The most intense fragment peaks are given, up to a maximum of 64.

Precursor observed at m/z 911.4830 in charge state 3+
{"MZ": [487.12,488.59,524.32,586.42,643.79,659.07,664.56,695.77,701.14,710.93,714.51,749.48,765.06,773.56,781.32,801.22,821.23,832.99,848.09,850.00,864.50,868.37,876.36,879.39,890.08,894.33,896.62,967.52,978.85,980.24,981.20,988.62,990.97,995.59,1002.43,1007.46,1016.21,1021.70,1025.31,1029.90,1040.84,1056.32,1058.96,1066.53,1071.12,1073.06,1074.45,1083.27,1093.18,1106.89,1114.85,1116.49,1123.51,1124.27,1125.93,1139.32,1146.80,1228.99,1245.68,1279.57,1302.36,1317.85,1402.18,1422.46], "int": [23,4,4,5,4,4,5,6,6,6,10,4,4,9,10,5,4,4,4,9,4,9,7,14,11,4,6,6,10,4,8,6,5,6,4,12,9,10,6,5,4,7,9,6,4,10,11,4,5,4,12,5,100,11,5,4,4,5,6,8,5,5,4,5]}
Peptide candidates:
1) EIVILTATSGDTGKAALDGFADVPNTR [very high]
Mass error: +8.9 ppm; Share of listed intensity explained: 40%; Bond coverage: 9 of 26; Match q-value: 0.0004; Species: Trichococcus patagoniensis; Precursor neutral mass: 2731.427 Da
Fragment assignments: 487.12 (y4+) | 586.42 (y5+ +V) | 1083.27 (y22++) | 1245.68 (y25++ +VIL) | 1302.36 (y26++ +I) | 765.06 (b16++) | 879.39 (b18++ +LD) | 981.20 (b20++ +GF) | 1123.51 (b23++ +ADV) | 1279.57 (b26++ +PNT) | 967.52 (b10-H2O+) | 1007.46 (b21-H2O++) | 1114.85 (b23-H2O++)

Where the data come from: The sample comes from Trichococcus patagoniensis. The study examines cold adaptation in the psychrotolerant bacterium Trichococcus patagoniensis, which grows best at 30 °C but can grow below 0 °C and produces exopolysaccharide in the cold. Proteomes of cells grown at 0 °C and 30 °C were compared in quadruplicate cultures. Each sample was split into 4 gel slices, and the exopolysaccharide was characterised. Sample details: strain: DSM 18806T; material: cells; treatment: growth at 0 °C; extract: French press lysate, in-gel tryptic digest; fraction: gel slice b. The protease used was trypsin. The peptide ions were fragmented by CID; the mass spectrometer was LTQ Orbitrap. Fragment masses are of low resolution, good to about 0.5 m/z.